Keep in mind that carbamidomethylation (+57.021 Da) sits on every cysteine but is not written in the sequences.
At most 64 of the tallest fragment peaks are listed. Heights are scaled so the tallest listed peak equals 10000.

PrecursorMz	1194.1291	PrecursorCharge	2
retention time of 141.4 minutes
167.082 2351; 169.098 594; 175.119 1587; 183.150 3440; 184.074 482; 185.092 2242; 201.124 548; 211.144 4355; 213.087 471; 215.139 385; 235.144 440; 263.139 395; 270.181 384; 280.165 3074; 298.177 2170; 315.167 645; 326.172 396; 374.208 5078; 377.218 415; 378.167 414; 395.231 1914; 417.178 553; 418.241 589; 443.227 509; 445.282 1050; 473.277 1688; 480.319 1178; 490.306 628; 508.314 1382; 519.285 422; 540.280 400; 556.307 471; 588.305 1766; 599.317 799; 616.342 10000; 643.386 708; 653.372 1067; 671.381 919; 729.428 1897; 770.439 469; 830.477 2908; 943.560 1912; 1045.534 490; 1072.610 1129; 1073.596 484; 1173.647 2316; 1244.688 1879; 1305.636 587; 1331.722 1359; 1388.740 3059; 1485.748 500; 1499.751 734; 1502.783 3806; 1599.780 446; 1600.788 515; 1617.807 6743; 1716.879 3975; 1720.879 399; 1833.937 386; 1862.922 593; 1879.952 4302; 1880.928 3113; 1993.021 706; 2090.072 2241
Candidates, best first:
- PSLPIYVDNGSATEITLPTGSVR (prob. 98%)
Formula: C105H171N27O36 | Monoisotopic mass: 2386.2380 Da | Share of listed intensity explained: 89% | Backbone bonds with an ion: 19 of 22 | From protein: Ribosomal L1 domain-containing protein (CELE_F53F4.11, Q20720) | Organism: Caenorhabditis elegans | Order taken from the database: P1-S2, G20-V22
Ions assigned:
616.342	y6
1617.807	y16
374.208	internal PIY
211.144	internal LP
1879.952	y18
1716.879	y17
1502.783	y15
183.150	internal LP-CO
280.165	b3-H2O
1388.740	y14
830.477	y8
167.082	b2-H2O
1173.647	y11
185.092	b2
2090.072	y20
298.177	b3
395.231	b4
943.560	y9
729.428	y7
1244.688	y12
588.305	internal PIYVD
473.277	internal PIYV
175.119	y1
508.314	b5
1331.722	y13
480.319	a5
1072.610	y10
653.372	b6-H2O
671.381	b6
599.317	y6-NH3
643.386	a6
1993.021	y19
490.306	b5-H2O
1862.922	y18-NH3
418.241	y4
201.124	internal SL
1600.788	y16-NH3
1485.748	y15-NH3
1045.534	y20++
770.439	b7
1599.780	y16-H2O
235.144	internal YV-CO
519.285	y5
377.218	b4-H2O
378.167	internal YVD
263.139	internal YV
215.139	internal IT
270.181	a3

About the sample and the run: The study covers Caenorhabditis elegans and Homo sapiens. Proteolytic enzyme: trypsin. Peptides were fragmented with HCD and the spectra were recorded on Q Exactive HF.